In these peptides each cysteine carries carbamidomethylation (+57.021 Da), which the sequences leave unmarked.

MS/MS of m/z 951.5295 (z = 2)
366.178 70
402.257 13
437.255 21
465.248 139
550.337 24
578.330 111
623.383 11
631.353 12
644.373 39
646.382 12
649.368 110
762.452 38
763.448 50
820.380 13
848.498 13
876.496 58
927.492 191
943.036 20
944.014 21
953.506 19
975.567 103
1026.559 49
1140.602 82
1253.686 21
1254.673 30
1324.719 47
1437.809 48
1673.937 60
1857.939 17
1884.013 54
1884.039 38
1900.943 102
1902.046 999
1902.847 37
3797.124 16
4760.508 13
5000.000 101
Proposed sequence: IDHVIALNVPADEIINR, very high
Formula: C84H140N24O26; Matched intensity: 79%; Backbone bonds with an ion: 9 of 16; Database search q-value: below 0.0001; Neutral mass: 1901.044 Da; Residues whose order the peaks leave open: I1-D2, P10-D12, E13-R17
Peak labels:
366.178 70 b3+
402.257 13 ?
437.255 21 ?
465.248 139 b4+
550.337 24 a5+
578.330 111 b5+
623.383 11 ?
631.353 12 b6-H2O+
644.373 39 y5+
646.382 12 ?
649.368 110 b6+
762.452 38 b7+
763.448 50 ?
820.380 13 ?
848.498 13 a8+
876.496 58 b8+
927.492 191 y8+
943.036 20 ?
944.014 21 ?
953.506 19 ?
975.567 103 b9+
1026.559 49 y9+
1140.602 82 y10+
1253.686 21 y11+
1254.673 30 ?
1324.719 47 y12+
1437.809 48 y13+
1673.937 60 y15+
1857.939 17 ?
1884.013 54 ?
1884.039 38 ?
1900.943 102 ?
1902.046 999 precursor+
1902.847 37 ?
3797.124 16 ?
4760.508 13 ?
5000.000 101 ?

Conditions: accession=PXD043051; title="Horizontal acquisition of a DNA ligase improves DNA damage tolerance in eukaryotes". Species of origin: Adineta vaga. The sample: material: whole animal soluble protein extract. Enzymatic digestion was performed using trypsin. Spectrometer: timsTOF Pro.